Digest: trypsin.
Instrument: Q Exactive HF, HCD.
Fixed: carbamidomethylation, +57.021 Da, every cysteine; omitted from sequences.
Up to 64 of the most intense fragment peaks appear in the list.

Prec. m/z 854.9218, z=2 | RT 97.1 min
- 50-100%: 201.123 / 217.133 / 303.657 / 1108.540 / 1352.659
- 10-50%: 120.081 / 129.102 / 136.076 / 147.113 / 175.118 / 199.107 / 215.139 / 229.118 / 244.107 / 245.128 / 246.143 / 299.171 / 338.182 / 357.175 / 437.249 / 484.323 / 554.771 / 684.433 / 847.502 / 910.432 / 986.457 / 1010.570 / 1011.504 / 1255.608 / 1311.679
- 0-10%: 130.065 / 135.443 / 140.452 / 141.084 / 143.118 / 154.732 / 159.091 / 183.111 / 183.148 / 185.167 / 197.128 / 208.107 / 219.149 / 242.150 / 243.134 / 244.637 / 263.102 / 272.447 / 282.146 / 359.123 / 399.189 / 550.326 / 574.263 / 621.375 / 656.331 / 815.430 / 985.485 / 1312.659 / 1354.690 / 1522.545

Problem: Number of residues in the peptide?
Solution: It has 14 residues.

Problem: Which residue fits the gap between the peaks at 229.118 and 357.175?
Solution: The interval measures 128.057 and matches glutamine (Q), residue mass 128.059.

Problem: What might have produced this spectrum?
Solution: DLQPFPTCQ[+0.9840]ALVYR [99%]

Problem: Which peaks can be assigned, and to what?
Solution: 120.08 [Imm-F]; 136.08 [Imm-Y]; 175.12 [y1]; 199.11 [PT internal]; 201.12 [a2]; 217.13 [PF-28 internal]; 229.12 [b2]; 242.15 [LQ internal]; 245.13 [PF internal]; 338.18 [y2]; 357.18 [b3]; 437.25 [y3]; 554.77 [y9(2+)]; 621.38 [y5]; 1108.54 [y9]; 1255.61 [y10]; 1352.66 [y11]

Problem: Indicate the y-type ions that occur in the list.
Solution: y1, y2, y3, y5, y9, y10 and y11.